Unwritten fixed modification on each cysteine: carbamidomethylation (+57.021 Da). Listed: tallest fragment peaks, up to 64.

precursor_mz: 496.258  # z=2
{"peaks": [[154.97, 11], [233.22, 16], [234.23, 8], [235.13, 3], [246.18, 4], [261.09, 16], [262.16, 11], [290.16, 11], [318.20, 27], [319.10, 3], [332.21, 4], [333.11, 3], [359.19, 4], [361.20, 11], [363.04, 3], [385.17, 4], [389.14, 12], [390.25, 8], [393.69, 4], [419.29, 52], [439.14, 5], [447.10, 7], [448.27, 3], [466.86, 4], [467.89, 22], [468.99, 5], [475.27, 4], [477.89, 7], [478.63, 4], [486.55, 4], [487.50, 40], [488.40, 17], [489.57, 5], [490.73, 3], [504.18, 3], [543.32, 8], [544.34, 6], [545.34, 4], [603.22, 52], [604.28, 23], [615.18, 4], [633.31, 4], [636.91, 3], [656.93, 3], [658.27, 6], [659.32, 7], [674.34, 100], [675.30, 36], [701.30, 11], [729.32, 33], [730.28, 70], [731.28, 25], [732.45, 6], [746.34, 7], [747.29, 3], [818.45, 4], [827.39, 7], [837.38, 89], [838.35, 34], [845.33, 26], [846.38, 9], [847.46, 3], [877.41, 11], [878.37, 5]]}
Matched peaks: 674.34: y6, 837.38: y7, 419.29: y7^2, 603.22: y5, 487.50: precursor-18^2, 675.30: y6 iso1, 838.35: y7 iso1, 318.20: b3, 845.33: b8, 604.28: y5 iso1, 467.89: y8^2, 389.14: b4, 154.97: b2, 290.16: a3, 846.38: b8 iso1, 746.34: b7, 827.39: b8-18, 359.19: y3, 633.31: b6, 246.18: y2, 615.18: b6-18, 504.18: b5, 747.29: b7 iso1
Best hit: GPYADELVK
Conf.: secure
Modified residues: none; Elemental formula: C45H70N10O15; Calculated monoisotopic mass: 990.5022 Da; Intensity explained: 61%; Bonds covered: 8 of 8; From protein: Fructose-bisphosphate aldolase (KP509_10G074300, A0A8T2U2Q9); Location: 44-52; Organism: Ceratopteris richardii; Measured neutral mass: 990.501 Da; Specificity: one end was not made by the enzyme; Residues the ladder does not order: none

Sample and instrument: Taxonomy: Ceratopteris richardii. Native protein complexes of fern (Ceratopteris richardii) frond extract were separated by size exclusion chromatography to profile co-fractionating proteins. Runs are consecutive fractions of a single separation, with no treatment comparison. Conditions of this sample: run type: fraction series; material: frond extract; extract: native extract, size exclusion chromatography. Proteolysis was carried out with trypsin. Instrument = Orbitrap Fusion. Low-resolution MS/MS; allow 0.5 m/z on fragment masses.